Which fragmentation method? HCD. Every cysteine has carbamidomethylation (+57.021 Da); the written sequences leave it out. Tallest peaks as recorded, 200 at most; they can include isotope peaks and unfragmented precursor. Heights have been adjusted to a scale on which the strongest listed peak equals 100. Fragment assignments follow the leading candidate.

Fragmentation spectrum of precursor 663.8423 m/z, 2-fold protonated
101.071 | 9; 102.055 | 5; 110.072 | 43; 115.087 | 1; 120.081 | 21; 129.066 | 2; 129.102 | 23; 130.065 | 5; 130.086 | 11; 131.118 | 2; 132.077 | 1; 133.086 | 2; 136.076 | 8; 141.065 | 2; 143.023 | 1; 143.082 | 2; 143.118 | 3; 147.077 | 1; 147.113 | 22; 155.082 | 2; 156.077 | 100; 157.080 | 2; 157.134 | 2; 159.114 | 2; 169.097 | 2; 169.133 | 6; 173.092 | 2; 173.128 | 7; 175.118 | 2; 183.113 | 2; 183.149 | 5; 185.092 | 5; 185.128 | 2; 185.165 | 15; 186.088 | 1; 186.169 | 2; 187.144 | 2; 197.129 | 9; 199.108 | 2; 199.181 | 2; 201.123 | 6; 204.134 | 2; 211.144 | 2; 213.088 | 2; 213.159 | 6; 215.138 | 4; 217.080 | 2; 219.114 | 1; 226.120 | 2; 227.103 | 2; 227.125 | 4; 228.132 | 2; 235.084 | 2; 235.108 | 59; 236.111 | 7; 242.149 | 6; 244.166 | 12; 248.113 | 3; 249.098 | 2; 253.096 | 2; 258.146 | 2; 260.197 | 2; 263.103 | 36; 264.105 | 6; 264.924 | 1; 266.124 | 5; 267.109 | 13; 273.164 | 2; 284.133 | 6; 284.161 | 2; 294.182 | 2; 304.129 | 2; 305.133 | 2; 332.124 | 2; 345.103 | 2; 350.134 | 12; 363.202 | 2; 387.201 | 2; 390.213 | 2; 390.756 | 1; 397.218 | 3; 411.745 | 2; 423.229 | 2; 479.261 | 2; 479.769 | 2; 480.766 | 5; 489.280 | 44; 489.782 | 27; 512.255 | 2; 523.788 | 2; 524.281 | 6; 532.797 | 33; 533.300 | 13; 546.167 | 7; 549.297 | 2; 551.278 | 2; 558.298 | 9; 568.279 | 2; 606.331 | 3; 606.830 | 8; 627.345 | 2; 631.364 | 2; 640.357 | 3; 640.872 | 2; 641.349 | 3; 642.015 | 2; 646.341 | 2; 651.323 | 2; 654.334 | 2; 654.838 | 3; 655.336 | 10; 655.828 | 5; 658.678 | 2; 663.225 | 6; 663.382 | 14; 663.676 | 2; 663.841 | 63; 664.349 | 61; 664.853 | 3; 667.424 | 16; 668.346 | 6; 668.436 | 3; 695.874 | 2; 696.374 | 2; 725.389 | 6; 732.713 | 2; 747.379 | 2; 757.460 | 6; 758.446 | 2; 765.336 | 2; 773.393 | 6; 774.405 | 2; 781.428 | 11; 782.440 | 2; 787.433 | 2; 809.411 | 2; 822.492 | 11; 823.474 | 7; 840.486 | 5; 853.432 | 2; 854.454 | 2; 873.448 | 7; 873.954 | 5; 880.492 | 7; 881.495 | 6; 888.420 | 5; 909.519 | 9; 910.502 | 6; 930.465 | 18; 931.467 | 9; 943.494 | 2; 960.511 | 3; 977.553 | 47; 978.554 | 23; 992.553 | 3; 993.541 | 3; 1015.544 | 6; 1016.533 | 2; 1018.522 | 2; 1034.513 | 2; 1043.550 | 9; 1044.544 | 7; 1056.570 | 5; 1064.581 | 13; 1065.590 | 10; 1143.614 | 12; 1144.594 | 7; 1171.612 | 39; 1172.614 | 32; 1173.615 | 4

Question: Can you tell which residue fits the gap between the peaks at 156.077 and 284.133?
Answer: Here the gap is 128.056, a match for glutamine (Q) with its residue mass of 128.059.

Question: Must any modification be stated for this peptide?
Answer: Modifications to report: none.

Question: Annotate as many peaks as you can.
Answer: 156.077 [y1 +H], 284.133 [y2 +Q], 397.218 [y3 +I], 668.346 [y5 +RD], 781.428 [y6 +L], 880.492 [y7 +V], 977.553 [y8 +P], 489.280 [y8^2+], 1064.581 [y9 +S], 532.797 [y9^2+], 606.331 [y10^2+ +F], 263.103 [b2 +DF], 350.134 [b3 +S], 930.465 [b8], 1043.550 [b9 +I], 1171.612 [b10 +Q], 266.124 [y2-18], 267.109 [y2-17], 651.323 [y5-17], 480.766 [y8-17^2+], 523.788 [y9-18^2+], 524.281 [y9-17^2+], 332.124 [b3-18], 235.108 [a2], 1143.614 [a10], 654.838 [prec-18^2+], 655.336 [prec-17^2+], 663.841 [prec^2+], 169.133 [int PV-28], 185.092 [int SP], 185.165 [int VL-28], 197.129 [int PV], 213.159 [int VL], 242.149 [int IQ], 284.161 [int SPV], 101.071 [immonium Q], 110.072 [immonium H], 120.081 [immonium F], 157.080 [y1 13C], 186.169 [int VL-28 13C], 236.111 [a2 13C], 264.105 [b2 13C], 489.782 [y8^2+ 13C], 533.300 [y9^2+ 13C], 881.495 [y7 13C], 931.467 [b8 13C], 978.554 [y8 13C], 1044.544 [b9 13C], 1065.590 [y9 13C], 1172.614 [b10 13C], 1173.615 [b10 13C2]

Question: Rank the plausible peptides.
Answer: {"DFSPVLRDIQH": "confident"}

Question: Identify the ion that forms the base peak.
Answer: m/z 156.077 represents y1, namely the last residue (H), charge 1+.

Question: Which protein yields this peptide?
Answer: 17-beta-hydroxysteroid dehydrogenase type 2 (HSD17B2, P37059), residues 317 to 327.

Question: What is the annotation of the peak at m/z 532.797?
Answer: m/z 532.797 is due to y9^2+, that is, the last 9 residues (SPVLRDIQH), charge 2+.